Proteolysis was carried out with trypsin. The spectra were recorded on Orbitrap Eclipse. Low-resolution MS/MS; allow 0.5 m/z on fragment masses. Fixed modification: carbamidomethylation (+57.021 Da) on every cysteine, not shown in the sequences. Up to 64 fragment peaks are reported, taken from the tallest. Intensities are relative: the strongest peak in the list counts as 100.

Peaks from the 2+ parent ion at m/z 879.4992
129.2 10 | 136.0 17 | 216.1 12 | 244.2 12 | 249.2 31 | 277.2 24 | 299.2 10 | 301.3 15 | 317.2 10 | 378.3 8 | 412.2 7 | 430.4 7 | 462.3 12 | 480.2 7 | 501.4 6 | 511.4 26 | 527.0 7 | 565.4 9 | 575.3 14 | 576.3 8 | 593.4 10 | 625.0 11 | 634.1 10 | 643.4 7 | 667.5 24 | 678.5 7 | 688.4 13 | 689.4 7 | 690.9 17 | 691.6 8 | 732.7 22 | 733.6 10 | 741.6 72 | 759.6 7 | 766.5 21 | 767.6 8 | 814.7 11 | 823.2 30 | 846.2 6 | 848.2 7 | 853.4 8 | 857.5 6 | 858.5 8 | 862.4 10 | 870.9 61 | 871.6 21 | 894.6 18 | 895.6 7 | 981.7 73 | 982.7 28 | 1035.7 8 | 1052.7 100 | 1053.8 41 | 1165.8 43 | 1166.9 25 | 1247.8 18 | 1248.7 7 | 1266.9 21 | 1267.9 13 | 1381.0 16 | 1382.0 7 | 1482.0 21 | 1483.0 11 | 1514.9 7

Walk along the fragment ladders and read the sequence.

Precursor: m/z 879.4992; charge: 2+; neutral mass: 1756.984 Da.

The y series goes from the C-terminus, and its starting value is water plus a proton (19.018):
y2 244.2: +225.2 = a gap, perhaps K/Q + P
y3 301.3: +57.1 = G
y5 511.4: +210.1 = a gap, perhaps L/I + P
y6 667.5: +156.1 = R
y7 766.5: +99.0 = V
y8 894.6: +128.1 = K/Q
y9 981.7: +87.1 = S
y10 1052.7: +71.0 = A
y11 1165.8: +113.1 = L/I
y12 1266.9: +101.1 = T
y13 1381.0: +114.1 = N
y14 1482.0: +101.0 = T
Between the last y ion and the whole peptide (MH+): 276.0 = a gap, perhaps E + F, or E + M(+15.99), or L/I + Y

Here is the b series, read from the N-terminus and starting from a proton (1.007):
b2 277.2: +276.2 = a gap, perhaps E + F, or E + M(+15.99), or L/I + Y
b3 378.3: +101.1 = T
b5 593.4: +215.1 = a gap, perhaps K/Q + S, or N + T
b? 1247.8: +654.4 = an unresolved gap
b? 1514.9: +267.1 = an unresolved gap
(MH+ - H2O) less the final b ion: 225.1 = a gap, perhaps K/Q + P

These singly charged ions give only part of the sequence: <gap 276.2>TNTLAS(K/Q)VR<gap 210.1>G<gap 225.2>. I and L are not distinguished.

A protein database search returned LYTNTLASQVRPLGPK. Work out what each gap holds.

LY accounts for the 276.2 gap (calc. 276.147).
PL accounts for the 210.1 gap (calc. 210.137).
PK accounts for the 225.2 gap (calc. 225.148).
The whole peptide comes to 1756.984 Da, against 1756.984 measured.

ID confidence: 99%
Annotated peaks: 244.2 -> y2; 301.3 -> y3; 511.4 -> y5; 667.5 -> y6; 766.5 -> y7; 894.6 -> y8; 981.7 -> y9; 1052.7 -> y10; 527.0 -> y10++; 1165.8 -> y11; 1266.9 -> y12; 634.1 -> y12++; 1381.0 -> y13; 690.9 -> y13++; 1482.0 -> y14; 741.6 -> y14++; 823.2 -> y15++; 277.2 -> b2; 378.3 -> b3; 593.4 -> b5; 1247.8 -> b11; 1514.9 -> b14; 129.2 -> y1-H2O; 1035.7 -> y10-NH3; 732.7 -> y14-H2O++; 575.3 -> b5-H2O; 688.4 -> b6-H2O; 759.6 -> b7-H2O; 249.2 -> a2; 565.4 -> a5; 678.5 -> a6; 870.9 -> precursor-H2O++; 136.0 -> immonium Y; 767.6 -> y7 13C; 895.6 -> y8 13C; 982.7 -> y9 13C; 1053.8 -> y10 13C; 1166.9 -> y11 13C; 1267.9 -> y12 13C; 1382.0 -> y13 13C; 1483.0 -> y14 13C